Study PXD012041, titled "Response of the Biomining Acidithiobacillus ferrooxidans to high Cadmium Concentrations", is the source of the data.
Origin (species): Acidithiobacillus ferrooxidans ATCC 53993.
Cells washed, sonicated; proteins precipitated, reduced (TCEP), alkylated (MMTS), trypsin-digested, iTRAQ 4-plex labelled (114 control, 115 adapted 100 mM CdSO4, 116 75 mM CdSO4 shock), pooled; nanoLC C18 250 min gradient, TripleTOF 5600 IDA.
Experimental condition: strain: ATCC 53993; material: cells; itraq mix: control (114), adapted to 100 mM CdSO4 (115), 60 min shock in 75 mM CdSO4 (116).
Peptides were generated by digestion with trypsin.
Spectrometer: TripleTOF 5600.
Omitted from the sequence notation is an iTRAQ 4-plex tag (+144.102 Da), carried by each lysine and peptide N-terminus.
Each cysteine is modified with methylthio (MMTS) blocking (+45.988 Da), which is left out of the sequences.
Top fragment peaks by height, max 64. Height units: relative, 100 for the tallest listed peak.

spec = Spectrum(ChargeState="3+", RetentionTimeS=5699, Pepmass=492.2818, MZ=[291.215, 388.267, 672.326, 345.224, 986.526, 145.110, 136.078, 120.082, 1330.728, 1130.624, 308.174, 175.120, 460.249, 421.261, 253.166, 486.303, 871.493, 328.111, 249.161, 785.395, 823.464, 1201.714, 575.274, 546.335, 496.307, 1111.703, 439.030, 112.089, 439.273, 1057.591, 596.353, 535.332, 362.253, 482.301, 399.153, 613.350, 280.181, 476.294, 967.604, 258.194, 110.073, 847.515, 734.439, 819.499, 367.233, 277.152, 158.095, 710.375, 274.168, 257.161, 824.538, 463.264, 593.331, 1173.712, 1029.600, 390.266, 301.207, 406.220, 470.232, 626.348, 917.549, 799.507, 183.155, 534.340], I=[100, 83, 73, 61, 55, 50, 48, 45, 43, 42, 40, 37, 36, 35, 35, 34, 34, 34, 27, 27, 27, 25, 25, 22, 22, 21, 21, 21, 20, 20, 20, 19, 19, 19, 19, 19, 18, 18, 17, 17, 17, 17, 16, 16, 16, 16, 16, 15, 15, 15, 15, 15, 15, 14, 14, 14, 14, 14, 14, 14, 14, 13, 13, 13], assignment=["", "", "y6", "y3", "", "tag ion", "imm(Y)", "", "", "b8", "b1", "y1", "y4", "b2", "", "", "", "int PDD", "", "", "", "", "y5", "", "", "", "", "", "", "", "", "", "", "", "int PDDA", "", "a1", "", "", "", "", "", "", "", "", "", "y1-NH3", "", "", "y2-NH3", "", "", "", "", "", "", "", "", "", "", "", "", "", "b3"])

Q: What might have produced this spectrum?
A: YILRLPDDAVR
ID confidence: confident, 99%

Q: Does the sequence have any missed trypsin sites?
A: Total missed: 1 (after R4).

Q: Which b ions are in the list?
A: b1, b2, b3 and b8.